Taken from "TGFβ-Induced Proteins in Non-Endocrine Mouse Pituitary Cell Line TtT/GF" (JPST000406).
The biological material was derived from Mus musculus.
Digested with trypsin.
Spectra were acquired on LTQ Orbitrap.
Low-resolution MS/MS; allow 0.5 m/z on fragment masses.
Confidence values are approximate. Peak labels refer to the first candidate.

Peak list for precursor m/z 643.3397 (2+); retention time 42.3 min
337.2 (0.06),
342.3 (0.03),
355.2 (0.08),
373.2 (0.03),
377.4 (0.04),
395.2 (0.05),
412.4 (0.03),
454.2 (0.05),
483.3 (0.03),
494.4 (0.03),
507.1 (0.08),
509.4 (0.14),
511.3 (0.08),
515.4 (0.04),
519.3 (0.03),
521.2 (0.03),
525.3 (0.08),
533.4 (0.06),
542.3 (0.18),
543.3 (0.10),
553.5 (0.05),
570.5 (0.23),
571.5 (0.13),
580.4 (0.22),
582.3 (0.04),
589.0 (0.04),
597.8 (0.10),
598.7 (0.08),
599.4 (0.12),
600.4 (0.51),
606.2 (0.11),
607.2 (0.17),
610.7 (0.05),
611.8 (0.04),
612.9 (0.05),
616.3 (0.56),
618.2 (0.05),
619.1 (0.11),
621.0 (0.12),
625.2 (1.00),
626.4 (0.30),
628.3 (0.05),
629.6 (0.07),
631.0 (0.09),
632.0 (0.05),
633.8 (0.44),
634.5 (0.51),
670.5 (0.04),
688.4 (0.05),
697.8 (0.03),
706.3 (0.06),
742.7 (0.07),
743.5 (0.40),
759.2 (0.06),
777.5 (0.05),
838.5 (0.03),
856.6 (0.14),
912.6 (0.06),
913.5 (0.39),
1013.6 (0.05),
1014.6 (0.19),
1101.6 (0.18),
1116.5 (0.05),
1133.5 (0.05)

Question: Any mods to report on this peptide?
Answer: Yes, a heavy SILAC label on K12.

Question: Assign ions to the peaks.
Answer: 634.5 p-H2O++; 743.5 y6+; 913.5 y8+; 580.4 y5+; 1014.6 y9+; 1101.6 y10+; 509.4 y4+; 856.6 y7+; 355.2 b4-H2O+; 525.3 b6-H2O+; 706.3 b7+; 688.4 b7-H2O+; 395.2 y3+; 777.5 b8+; 1116.5 b11-NH3+; 377.4 y3-H2O+; 412.4 b5-H2O+; 373.2 b4+; 838.5 y7-H2O+

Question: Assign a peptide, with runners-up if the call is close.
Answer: SPSTGLYANLEK[Label:13C(6)]
Conf.: confident